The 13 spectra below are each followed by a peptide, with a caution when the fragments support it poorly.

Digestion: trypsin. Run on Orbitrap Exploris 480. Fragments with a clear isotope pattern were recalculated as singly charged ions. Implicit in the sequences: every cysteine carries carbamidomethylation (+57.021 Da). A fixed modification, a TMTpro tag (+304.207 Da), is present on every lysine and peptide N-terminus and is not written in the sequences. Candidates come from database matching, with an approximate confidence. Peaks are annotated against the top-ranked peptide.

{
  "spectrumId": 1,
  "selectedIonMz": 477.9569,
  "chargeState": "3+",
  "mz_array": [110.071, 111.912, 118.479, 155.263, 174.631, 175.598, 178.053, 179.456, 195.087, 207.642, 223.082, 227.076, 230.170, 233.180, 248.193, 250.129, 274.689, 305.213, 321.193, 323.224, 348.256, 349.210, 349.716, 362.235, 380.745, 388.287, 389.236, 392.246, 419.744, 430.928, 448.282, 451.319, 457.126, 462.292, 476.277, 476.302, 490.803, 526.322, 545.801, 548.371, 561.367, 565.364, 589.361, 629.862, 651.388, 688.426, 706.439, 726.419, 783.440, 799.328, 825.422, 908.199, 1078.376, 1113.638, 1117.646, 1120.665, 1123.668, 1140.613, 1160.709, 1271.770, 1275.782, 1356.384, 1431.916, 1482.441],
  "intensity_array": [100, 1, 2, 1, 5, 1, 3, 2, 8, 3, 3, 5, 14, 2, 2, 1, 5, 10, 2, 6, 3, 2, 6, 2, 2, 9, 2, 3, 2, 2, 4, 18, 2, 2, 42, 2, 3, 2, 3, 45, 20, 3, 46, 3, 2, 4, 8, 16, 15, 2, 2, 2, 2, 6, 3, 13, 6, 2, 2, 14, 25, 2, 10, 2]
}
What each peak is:
Imm-H: 110.07
int. HG: 195.09
y2++: 274.69
tag ion: 305.21
b1: 362.24
a2: 448.28
y1: 451.32
b2: 476.28
y2: 548.37
a3: 561.37
b3: 589.36
y4-H2O: 688.43
y4: 706.44
b4: 726.42
b5: 783.44
Peptide call: GNLHGTPK (95%)
Calculated monoisotopic mass: 1430.8491 Da
Neutral mass: 1430.849 Da
Residues whose order the peaks leave open: none

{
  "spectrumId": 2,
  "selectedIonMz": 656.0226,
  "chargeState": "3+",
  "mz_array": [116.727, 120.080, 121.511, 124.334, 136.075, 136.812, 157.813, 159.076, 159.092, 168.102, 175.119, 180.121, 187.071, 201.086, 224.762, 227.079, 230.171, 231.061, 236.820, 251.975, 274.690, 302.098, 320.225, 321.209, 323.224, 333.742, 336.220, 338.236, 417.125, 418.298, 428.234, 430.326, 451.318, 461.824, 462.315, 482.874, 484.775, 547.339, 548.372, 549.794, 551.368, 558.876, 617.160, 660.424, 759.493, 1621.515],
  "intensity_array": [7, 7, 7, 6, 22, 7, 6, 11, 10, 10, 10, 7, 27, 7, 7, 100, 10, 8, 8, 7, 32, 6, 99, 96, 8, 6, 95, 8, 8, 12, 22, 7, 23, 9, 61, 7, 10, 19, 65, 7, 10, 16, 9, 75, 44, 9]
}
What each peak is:
y2++: 274.69
int. GED: 302.10
int. GEDD: 417.13
b1: 418.30
y1: 451.32
b2: 547.34
y2: 548.37
b3: 660.42
b4: 759.49
Peptide call: LELVGEDDAGDPK (70%)
Neutral mass: 1965.046 Da

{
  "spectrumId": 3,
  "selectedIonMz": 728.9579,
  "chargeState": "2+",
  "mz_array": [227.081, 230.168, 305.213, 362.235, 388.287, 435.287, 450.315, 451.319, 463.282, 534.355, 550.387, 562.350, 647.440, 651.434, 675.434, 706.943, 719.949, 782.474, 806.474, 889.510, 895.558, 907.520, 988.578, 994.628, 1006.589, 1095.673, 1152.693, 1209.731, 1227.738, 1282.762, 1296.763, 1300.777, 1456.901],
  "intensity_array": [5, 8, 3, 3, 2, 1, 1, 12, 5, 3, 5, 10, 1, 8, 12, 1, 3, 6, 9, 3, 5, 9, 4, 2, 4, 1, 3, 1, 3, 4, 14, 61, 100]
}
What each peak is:
tag ion: 305.21
b1: 362.24
a2: 435.29
y1: 451.32
b2: 463.28
a3: 534.36
y2: 550.39
b3: 562.35
a4: 647.44
y3: 651.43
b4: 675.43
parent-H2O++: 719.95
y4: 782.47
b5: 806.47
b6-H2O: 889.51
y5: 895.56
b6: 907.52
b7-H2O: 988.58
y6: 994.63
b7: 1006.59
y7: 1095.67
parent: 1456.90
Peptide call: GTVLMTVK (99%)
Calculated monoisotopic mass: 1455.8980 Da
Neutral mass: 1455.901 Da
Residues whose order the peaks leave open: none

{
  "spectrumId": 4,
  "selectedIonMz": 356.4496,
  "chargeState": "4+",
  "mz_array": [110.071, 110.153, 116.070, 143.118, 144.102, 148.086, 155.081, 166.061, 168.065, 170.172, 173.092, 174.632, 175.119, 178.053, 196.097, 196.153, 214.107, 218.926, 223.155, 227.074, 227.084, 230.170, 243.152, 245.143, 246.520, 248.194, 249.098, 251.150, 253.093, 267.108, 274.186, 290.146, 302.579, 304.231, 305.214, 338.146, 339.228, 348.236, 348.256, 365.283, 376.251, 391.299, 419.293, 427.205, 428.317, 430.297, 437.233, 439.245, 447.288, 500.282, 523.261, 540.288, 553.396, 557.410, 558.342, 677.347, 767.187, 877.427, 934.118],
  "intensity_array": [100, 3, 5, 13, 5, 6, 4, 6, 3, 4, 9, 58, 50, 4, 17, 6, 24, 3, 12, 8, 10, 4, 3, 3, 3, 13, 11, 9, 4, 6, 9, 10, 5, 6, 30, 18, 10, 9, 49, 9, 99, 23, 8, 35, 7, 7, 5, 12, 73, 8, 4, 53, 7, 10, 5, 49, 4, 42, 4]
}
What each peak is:
Imm-H: 110.07
y1: 175.12
y3++: 214.11
int. HL-CO: 223.16
int. EH-H2O: 249.10
int. HL: 251.15
int. HD: 253.09
int. EH: 267.11
y2: 290.15
tag ion: 305.21
int. AEH: 338.15
a1: 348.26
b1: 376.25
a2: 419.29
y3: 427.21
b2: 447.29
y4-NH3: 523.26
y4: 540.29
y5: 677.35
y7: 877.43
Peptide call: AAVAEHLHDR (99%)
Calculated monoisotopic mass: 1421.7700 Da
Neutral mass: 1421.769 Da
Residues whose order the peaks leave open: A4-E5

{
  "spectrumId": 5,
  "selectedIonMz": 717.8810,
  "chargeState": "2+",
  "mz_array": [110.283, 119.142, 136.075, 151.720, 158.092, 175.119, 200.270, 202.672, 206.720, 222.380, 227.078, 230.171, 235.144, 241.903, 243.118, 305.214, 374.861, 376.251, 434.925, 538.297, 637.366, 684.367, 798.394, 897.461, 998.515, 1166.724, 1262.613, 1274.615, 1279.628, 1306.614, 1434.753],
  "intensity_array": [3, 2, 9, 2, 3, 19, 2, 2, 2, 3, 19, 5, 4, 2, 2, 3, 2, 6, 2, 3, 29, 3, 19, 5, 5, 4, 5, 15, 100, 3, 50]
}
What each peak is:
Imm-Y: 136.08
y1-NH3: 158.09
y1: 175.12
tag ion: 305.21
b1: 376.25
y4: 538.30
y5: 637.37
b5: 798.39
b6: 897.46
b7: 998.52
parent: 1434.75
Peptide call: ASGYDVTYVR (90%)
Calculated monoisotopic mass: 1433.7475 Da
Neutral mass: 1433.747 Da
Residues whose order the peaks leave open: S2-D5, Y8-V9

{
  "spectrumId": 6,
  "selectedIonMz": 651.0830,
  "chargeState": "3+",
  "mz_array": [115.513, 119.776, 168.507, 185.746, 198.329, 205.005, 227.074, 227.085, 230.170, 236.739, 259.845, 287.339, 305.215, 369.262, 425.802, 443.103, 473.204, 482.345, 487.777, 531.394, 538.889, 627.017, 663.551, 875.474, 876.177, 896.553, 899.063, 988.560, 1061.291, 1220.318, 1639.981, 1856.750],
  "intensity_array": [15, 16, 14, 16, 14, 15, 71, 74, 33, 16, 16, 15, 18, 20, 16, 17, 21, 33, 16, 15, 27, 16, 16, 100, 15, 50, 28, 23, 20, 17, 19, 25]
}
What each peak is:
tag ion: 305.22
b1++: 369.26
b2++: 425.80
b3++: 482.35
b4++: 538.89
y9: 875.47
y10: 988.56
Peptide call: KLIIPAALGYGAR (80%)
Neutral mass: 1950.227 Da

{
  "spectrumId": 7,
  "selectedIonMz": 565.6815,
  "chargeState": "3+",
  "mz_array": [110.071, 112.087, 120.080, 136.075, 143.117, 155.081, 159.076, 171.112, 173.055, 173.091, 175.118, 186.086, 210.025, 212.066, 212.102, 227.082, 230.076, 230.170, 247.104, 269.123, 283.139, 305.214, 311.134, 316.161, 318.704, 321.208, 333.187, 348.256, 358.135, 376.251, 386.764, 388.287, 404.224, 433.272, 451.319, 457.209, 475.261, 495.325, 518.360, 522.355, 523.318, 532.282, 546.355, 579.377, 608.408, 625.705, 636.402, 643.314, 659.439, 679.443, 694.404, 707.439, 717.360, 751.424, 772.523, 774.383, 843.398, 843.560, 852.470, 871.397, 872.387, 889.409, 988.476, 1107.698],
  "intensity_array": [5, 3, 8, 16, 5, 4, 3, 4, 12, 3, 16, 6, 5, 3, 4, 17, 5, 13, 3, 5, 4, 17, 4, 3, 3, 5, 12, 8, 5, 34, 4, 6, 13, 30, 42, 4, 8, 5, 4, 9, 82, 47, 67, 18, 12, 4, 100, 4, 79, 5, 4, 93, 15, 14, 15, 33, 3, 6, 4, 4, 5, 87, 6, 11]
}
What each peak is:
int. GDG: 230.08
tag ion: 305.21
b1: 433.27
y1: 451.32
a2: 518.36
y2: 522.36
b2: 546.36
y3: 579.38
b3: 659.44
y4: 694.40
y5: 751.42
b4: 772.52
b5: 843.56
y6: 852.47
Peptide call: QIIIATGDGAK (99%)
Calculated monoisotopic mass: 1694.0224 Da
Neutral mass: 1694.023 Da
Residues whose order the peaks leave open: none

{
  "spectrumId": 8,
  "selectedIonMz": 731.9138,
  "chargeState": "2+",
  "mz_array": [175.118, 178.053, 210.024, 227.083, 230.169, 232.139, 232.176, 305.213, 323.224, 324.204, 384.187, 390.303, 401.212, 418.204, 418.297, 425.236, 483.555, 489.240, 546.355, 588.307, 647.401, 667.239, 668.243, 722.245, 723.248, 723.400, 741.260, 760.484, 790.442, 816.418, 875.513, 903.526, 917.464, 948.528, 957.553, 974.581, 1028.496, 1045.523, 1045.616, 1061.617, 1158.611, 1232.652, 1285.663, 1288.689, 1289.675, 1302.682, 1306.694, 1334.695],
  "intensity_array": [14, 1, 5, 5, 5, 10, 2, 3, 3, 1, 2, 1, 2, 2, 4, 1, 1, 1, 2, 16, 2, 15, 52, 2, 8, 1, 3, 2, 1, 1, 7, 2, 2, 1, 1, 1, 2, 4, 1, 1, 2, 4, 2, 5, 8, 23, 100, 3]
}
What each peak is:
y1: 175.12
tag ion: 305.21
a1: 390.30
y4: 418.20
b1: 418.30
y5: 489.24
b2: 546.36
y6: 588.31
b3: 647.40
parent-NH3++: 723.40
b4: 760.48
y8: 816.42
b5: 875.51
y9: 917.46
b6-NH3: 957.55
b6: 974.58
y10-NH3: 1028.50
y10: 1045.52
b7: 1045.62
Peptide call: LQTIDVAGADR (99%)
Calculated monoisotopic mass: 1461.8112 Da
Neutral mass: 1461.813 Da
Residues whose order the peaks leave open: G8-D10

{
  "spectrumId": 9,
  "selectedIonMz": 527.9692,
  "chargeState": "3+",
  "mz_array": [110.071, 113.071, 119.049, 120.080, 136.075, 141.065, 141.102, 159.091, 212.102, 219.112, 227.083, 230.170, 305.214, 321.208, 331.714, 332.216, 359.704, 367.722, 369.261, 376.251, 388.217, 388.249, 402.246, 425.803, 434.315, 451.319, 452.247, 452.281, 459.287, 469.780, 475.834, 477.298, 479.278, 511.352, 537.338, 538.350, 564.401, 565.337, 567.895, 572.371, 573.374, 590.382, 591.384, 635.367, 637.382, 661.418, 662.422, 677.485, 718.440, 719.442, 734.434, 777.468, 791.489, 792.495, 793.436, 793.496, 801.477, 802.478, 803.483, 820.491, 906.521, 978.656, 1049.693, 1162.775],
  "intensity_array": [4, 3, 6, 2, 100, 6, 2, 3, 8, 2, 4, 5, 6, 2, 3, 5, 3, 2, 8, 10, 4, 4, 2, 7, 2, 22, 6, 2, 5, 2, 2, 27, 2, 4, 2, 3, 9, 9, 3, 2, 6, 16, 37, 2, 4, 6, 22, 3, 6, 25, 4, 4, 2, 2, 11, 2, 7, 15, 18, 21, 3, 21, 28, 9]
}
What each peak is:
Imm-W: 159.09
tag ion: 305.21
y4++: 367.72
y1: 451.32
b1: 452.25
a2: 537.34
b2: 565.34
y3: 637.38
y4: 734.43
Peptide call: M[Oxidation]IPWPADK (60%)
Neutral mass: 1580.886 Da

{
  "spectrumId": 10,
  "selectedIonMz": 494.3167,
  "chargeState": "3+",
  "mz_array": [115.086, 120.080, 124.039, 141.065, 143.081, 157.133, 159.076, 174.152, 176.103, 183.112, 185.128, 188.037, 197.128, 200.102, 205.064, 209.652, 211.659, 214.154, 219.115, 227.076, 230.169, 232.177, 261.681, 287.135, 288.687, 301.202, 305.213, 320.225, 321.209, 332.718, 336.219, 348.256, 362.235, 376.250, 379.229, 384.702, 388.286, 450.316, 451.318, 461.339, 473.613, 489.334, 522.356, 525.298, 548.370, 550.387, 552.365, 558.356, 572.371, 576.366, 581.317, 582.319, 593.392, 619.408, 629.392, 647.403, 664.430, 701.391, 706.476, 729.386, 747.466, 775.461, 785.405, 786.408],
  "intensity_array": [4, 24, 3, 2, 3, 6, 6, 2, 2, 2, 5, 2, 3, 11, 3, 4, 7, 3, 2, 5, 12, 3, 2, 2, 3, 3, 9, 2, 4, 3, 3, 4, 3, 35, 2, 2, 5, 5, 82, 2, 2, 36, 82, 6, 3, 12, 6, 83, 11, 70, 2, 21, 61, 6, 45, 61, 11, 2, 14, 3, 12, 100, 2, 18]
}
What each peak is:
int. AA-CO: 115.09
int. SA-H2O: 141.07
int. AA: 143.08
int. LA-CO: 157.13
int. SA: 159.08
int. LA: 185.13
int. AQ: 200.10
y2++: 261.68
int. SAQ: 287.14
y3-NH3++: 288.69
tag ion: 305.21
a1: 348.26
b1: 376.25
y1: 451.32
a2: 461.34
b2: 489.33
y2: 522.36
a3: 548.37
b3-H2O: 558.36
b3: 576.37
y3: 593.39
a4: 619.41
b4-H2O: 629.39
b4: 647.40
y4: 706.48
a5: 747.47
b5: 775.46
Peptide call: ALSAQLAAK (99%)
Calculated monoisotopic mass: 1479.9270 Da
Neutral mass: 1479.928 Da
Residues whose order the peaks leave open: none

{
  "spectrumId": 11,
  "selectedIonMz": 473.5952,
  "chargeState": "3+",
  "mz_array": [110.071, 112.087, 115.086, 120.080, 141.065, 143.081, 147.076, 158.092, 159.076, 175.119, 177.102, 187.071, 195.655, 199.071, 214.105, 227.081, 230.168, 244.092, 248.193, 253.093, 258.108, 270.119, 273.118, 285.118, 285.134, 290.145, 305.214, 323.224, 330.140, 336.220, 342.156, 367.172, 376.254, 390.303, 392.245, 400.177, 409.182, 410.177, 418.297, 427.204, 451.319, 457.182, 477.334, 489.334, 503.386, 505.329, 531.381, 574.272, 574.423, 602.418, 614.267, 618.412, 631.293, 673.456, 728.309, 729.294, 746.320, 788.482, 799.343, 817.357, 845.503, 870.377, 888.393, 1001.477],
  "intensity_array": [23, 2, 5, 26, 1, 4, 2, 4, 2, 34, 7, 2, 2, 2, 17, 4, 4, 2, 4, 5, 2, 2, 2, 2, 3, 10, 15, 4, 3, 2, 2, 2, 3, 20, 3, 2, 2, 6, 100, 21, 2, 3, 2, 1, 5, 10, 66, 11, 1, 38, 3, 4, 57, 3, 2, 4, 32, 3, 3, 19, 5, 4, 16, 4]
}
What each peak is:
Imm-H: 110.07
Imm-R-NH3: 112.09
int. AA-CO: 115.09
Imm-F: 120.08
int. AA: 143.08
y1-NH3: 158.09
int. AD-CO: 159.08
y1: 175.12
int. AD: 187.07
y3++: 214.11
int. ADG: 244.09
int. HD: 253.09
int. AAD: 258.11
y2-NH3: 273.12
int. FH: 285.13
y2: 290.15
tag ion: 305.21
int. GFH: 342.16
a1: 390.30
y7-H2O++: 400.18
y7++: 409.18
y3-NH3: 410.18
b1: 418.30
y3: 427.20
int. DGFH: 457.18
a2: 503.39
b2: 531.38
y4: 574.27
a3: 574.42
b3: 602.42
y5-NH3: 614.27
y5: 631.29
b4: 673.46
y6-H2O: 728.31
y6-NH3: 729.29
y6: 746.32
b5: 788.48
y7-H2O: 799.34
y7: 817.36
b6: 845.50
y8-H2O: 870.38
y8: 888.39
y9: 1001.48
Peptide call: LIAADGFHDR (99%)
Calculated monoisotopic mass: 1417.7639 Da
Neutral mass: 1417.764 Da
Residues whose order the peaks leave open: none

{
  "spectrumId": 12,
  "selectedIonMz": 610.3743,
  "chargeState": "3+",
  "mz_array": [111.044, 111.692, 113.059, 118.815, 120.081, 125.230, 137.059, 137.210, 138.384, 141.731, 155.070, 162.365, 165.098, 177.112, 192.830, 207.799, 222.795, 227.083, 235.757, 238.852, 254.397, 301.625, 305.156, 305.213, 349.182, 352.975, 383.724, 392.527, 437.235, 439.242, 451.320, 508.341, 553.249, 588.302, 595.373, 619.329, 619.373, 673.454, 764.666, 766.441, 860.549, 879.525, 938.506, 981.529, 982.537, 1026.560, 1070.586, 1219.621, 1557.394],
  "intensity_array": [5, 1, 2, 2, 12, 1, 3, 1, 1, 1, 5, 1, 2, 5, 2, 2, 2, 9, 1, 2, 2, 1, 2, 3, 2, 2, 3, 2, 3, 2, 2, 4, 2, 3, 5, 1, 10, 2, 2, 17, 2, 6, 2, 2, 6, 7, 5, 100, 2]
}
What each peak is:
Imm-F: 120.08
tag ion: 305.21
y1: 451.32
y2: 508.34
y3: 595.37
b3: 619.37
b4: 766.44
b5: 879.53
Peptide call: SLNFIIELSGK (90%)
Calculated monoisotopic mass: 1828.0955 Da
Neutral mass: 1828.101 Da
Residues whose order the peaks leave open: S1-N3, I6-L8

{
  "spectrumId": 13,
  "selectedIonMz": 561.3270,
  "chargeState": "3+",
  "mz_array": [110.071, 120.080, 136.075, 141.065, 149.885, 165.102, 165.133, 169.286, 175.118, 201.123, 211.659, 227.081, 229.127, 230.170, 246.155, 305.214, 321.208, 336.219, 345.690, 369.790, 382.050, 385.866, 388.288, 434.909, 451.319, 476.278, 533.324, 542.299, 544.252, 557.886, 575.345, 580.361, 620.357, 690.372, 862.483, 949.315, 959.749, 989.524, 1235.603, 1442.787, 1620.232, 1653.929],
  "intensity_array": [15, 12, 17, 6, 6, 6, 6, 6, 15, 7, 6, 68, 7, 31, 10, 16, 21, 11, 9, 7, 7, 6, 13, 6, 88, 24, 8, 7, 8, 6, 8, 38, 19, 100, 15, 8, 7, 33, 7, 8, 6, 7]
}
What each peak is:
tag ion: 305.21
y1: 451.32
b2: 476.28
b3: 575.35
y2: 580.36
b4: 690.37
y5-NH3: 862.48
b7: 989.52
Peptide call: GNVDLADLEK (90%)
Calculated monoisotopic mass: 1680.9543 Da
Neutral mass: 1680.959 Da
Residues whose order the peaks leave open: G1-N2, L5-D7